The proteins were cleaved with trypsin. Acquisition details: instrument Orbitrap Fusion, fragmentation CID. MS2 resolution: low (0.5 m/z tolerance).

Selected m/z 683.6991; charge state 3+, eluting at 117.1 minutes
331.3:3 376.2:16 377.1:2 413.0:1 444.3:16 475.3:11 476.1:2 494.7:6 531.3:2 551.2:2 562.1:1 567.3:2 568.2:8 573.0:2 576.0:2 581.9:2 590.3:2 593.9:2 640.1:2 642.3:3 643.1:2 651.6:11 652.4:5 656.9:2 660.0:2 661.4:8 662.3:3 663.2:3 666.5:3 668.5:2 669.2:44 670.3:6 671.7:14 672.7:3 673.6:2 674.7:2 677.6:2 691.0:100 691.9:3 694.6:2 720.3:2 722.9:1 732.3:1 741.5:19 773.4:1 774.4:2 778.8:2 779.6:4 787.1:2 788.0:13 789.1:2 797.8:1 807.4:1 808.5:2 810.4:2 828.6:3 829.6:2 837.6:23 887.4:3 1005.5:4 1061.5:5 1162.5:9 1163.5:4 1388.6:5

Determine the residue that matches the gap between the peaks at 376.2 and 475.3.
They sit 99.1 apart, and that matches valine (V) (residue mass 99.1).

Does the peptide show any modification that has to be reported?
Yes, the following: a TMT 6/10/11-plex tag on K17.

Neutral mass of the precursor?
A neutral mass of 2048.075 Da follows from (m/z − 1.00728) × 3.

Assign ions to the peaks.
- y1 +K[TMT6plex], 376.2
- y2 +V, 475.3
- y3 +W, 661.4
- y3++, 331.3
- y5 +PE, 887.4
- y5++, 444.3
- y6++ +T, 494.7
- y9++ +PPT, 642.3
- y10++ +P, 691.0
- y11++ +T, 741.5
- b6, 568.2
- b7 +T, 669.2
- b11, 1061.5
- b12 +T, 1162.5
- b12++, 581.9
- b14 +PE, 1388.6
- b15++ +W, 788.0
- b16++ +V, 837.6
- b6-NH3, 551.2
- b15-H2O++, 778.8
- y1 isotope, 377.1
- y2 isotope, 476.1
- y3 isotope, 662.3
- b7 isotope, 670.3
- b12 isotope, 1163.5

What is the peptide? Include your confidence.
DGPNALTPPPTTPEWVK[TMT6plex] (confidence 0.99)

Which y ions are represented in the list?
y1, y2, y3, y5, y6, y9, y10 and y11.

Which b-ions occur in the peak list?
b6, b7, b11, b12, b14, b15 and b16.